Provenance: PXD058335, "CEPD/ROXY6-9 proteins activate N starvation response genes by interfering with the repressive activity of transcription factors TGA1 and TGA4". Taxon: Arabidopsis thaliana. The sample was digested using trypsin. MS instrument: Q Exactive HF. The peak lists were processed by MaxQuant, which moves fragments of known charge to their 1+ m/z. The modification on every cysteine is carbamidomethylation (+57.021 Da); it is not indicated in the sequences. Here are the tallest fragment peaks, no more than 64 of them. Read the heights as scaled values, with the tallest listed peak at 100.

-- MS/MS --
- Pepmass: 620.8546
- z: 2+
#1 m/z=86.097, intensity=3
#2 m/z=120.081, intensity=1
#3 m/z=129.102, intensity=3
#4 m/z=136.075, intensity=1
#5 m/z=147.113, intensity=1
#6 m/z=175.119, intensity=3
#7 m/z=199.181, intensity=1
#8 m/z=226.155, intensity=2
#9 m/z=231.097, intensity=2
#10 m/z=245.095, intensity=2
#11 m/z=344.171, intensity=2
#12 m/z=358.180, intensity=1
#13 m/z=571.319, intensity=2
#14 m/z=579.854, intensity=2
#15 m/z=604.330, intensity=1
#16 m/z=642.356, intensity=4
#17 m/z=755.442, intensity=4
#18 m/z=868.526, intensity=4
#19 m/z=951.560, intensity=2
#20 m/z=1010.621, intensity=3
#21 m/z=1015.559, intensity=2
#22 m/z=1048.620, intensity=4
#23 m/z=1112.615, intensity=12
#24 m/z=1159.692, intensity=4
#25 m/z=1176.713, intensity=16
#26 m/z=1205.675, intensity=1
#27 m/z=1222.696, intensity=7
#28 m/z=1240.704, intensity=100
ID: KPM[+15.9949]ILALARPD - confident, 99%
Modifications: oxidation on M3
Formula: C55H97N15O15S
Mass error: -5.1 ppm
Share of listed intensity explained: 75%
Cleavages seen: 7 of 10
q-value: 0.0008
Neutral mass: 1239.695 Da
Cleavage: one end was not made by the enzyme
Identified fragments: 86.097 immonium L/I; 226.155 b2; 231.097 y2; 571.319 y5; 642.356 y6; 755.442 y7; 868.526 y8; 951.560 y9-CH4SO; 1010.621 b9; 1015.559 y9; 1048.620 y10-CH4SO; 1112.615 y10; 1240.704 p